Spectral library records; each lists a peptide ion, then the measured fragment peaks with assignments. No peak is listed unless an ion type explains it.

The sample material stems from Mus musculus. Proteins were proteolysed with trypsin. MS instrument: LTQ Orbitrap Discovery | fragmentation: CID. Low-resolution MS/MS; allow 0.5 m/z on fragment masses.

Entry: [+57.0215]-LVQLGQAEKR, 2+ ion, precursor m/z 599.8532
• 175.1 <3.52> = y1
• 242.1 <36.82> = a2
• 270.1 <19.36> = b2
• 303.2 <26.27> = y2
• 398.1 <24.08> = b3
• 432.3 <5.39> = y3
• 465.3 <22.20> = y8^2+
• 503.3 <12.08> = y4
• 511.3 <14.15> = b4
• 515.0 <17.94> = y9^2+
• 568.4 <8.80> = b5
• 569.5 <3.15> = b5 M+1
• 631.4 <8.59> = y5
• 671.2 <4.05> = y6-NH3
• 688.4 <88.18> = y6
• 689.4 <15.41> = y6 M+1
• 767.3 <10.17> = b7
• 784.5 <3.03> = y7-NH3
• 801.5 <49.49> = y7
• 802.6 <9.94> = y7 M+1
• 911.4 <6.13> = y8-H2O
• 912.5 <21.64> = y8-NH3
• 929.4 <100.00> = y8
• 930.5 <21.28> = y8 M+1
• 1028.5 <9.43> = y9
• 1029.6 <2.97> = y9 M+1
P(correct): 0.90